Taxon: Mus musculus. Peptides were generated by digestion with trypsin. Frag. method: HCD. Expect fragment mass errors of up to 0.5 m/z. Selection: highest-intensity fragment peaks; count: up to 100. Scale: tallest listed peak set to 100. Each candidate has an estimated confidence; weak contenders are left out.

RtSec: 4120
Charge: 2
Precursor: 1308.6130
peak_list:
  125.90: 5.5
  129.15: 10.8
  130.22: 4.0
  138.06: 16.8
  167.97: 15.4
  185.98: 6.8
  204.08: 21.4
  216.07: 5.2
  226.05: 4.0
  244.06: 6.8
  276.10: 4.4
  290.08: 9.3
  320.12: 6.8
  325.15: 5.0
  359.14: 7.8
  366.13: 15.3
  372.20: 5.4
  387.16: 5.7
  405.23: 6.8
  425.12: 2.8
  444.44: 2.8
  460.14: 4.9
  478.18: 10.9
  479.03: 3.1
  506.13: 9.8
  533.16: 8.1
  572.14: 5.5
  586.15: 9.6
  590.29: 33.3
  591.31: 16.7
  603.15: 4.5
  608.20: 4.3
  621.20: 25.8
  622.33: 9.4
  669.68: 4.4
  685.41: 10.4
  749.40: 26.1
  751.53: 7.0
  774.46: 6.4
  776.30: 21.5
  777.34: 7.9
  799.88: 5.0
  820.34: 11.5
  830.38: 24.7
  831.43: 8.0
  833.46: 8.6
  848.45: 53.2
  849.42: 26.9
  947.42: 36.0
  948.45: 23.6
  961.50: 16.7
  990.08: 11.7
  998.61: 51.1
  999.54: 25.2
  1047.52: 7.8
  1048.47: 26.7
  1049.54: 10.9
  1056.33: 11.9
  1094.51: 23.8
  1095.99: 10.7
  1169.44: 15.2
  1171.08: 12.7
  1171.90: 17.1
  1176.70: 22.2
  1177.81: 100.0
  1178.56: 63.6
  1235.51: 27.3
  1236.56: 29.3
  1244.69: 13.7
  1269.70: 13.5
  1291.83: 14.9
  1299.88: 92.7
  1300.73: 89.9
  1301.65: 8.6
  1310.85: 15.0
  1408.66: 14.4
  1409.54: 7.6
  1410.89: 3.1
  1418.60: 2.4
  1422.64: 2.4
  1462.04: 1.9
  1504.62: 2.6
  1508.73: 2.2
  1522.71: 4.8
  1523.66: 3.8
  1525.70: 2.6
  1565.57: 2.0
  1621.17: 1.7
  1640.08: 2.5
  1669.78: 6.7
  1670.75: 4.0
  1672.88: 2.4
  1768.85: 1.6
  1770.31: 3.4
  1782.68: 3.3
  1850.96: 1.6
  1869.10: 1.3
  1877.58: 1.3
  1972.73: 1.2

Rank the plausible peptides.
FDGWDKVVFNTMQSGQWGKEEK
Estimated confidence: very strong

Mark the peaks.
276.10 is y2, 405.23 is y3, 533.16 is y4, 590.29 is y5, 776.30 is y6, 961.50 is y8, 1048.47 is y9, 1176.70 is y10, 1408.66 is y12, 1522.71 is y13, 1669.78 is y14, 1768.85 is y15, 998.61 is y17^2+, 1056.33 is y18^2+, 1177.81 is y20^2+, 320.12 is b3, 506.13 is b4, 621.20 is b5, 749.40 is b6, 848.45 is b7, 947.42 is b8, 1094.51 is b9, 1171.08 is b20^2+, 129.15 is y1-H2O, 387.16 is y3-H2O, 1504.62 is y13-H2O, 603.15 is b5-H2O, 830.38 is b7-H2O, 1422.64 is b12-H2O, 478.18 is a4, 820.34 is a7, 1235.51 is b21^2+ or y21^2+, 1299.88 is prec-H2O^2+, 591.31 is y5 iso1, 622.33 is b5 iso1, 777.34 is y6 iso1, 849.42 is b7 iso1, 948.45 is b8 iso1, 1049.54 is y9 iso1, 1409.54 is y12 iso1, 1523.66 is y13 iso1, 1670.75 is y14 iso1

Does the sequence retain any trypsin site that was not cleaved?
2, namely after K6 and K19.

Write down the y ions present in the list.
y2, y3, y4, y5, y6, y8, y9, y10, y12, y13, y14, y15, y17, y18 and y20.